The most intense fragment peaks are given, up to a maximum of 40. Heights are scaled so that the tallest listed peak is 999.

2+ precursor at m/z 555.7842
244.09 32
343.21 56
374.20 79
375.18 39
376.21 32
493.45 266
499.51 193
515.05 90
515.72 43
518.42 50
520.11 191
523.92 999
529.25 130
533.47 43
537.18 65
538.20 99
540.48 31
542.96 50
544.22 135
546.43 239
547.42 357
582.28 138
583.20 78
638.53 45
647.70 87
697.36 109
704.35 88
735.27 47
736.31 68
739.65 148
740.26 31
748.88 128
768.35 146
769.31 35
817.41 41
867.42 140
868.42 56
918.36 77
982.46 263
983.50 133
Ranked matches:
- KDVADFIM(+15.99)R (99%)
Intensity explained: 26% | Bonds covered: 5 of 8 | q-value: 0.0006 | Order not shown by the fragments: F6-R9
Fragment annotation: y(4) 582.28; y(5) 697.36; y(6) 768.35; y(7) 867.42; y(8) 982.46; b(2) 244.09; b(3) 343.21; b(5) 529.25; b(8)-18 918.36; y(6) M+1 769.31; y(7) M+1 868.42; y(8) M+1 983.50

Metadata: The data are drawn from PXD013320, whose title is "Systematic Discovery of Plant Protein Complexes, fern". Sample: Ceratopteris richardii. Sample details: run type: fraction series; material: frond extract; extract: native extract, size exclusion chromatography. The digest was prepared with trypsin. The experiment used Orbitrap Fusion as its mass spectrometer. Fragment masses are of low resolution, good to about 0.5 m/z.